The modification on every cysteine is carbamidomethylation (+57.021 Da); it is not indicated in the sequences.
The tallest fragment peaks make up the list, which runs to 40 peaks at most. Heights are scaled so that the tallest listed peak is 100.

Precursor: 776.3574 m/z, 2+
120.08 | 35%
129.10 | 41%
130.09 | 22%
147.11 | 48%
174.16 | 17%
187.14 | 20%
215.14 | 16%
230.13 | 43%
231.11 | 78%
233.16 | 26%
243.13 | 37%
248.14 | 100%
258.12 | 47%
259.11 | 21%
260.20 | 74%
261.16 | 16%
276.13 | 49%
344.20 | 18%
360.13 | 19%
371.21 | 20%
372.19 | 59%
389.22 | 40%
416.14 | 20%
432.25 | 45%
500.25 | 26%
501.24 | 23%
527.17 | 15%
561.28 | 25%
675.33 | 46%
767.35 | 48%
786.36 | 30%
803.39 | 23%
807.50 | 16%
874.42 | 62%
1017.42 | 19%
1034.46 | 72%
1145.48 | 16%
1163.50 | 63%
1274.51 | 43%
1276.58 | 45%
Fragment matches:
147.11 y(1)+ +K
260.20 y(2)+ +I
432.25 y(4)+ +GD
561.28 y(5)+ +Q[+0.9840]
675.33 y(6)+ +N
803.39 y(7)+ +Q
874.42 y(8)+ +A
1034.46 y(9)+ +C
1163.50 y(10)+ +E
1276.58 y(11)+ +L
276.13 b(2)+ +QF
389.22 b(3)+ +L
129.10 y(1)-H2O+
130.09 y(1)-NH3+
786.36 y(7)-NH3+
1145.48 y(10)-H2O+
258.12 b(2)-H2O+
259.11 b(2)-NH3+
371.21 b(3)-H2O+
372.19 b(3)-NH3+
500.25 b(4)-H2O+
501.24 b(4)-NH3+
1274.51 b(11)-H2O+
248.14 a(2)+
767.35 precursor-H2O++
215.14 internal-LE-CO
233.16 internal-FL-CO
243.13 internal-LE
261.16 internal-FL
360.13 internal-CAQ
416.14 internal-NQ[+0.9840]GD
120.08 imm. F
Best hit: QFLECAQNQ[+0.9840]GDIK
Probability: 95%
Modified residues: deamidation on Q9 | Formula: C65H102N18O24S | Calculated monoisotopic mass: 1550.7035 Da | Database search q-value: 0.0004 | Observed mass: 1550.700 Da | Stretches of unproven order: Q1-F2, G10-D11

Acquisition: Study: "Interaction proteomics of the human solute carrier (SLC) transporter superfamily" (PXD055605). Sample from Homo sapiens. Recorded for this sample: strain: HEK 293 Jump In T-REx; material: cells; genotype: overexpression of strep-HA-tagged SLC15A3; treatment: doxycycline induction; dose: 1 µg/mL doxycycline; time: 24 h induction; medium: high-glucose DMEM with 10% FBS; extract: StrepTactin affinity purification. Protein cleavage by trypsin. How were the spectra acquired? On Q Exactive, using HCD.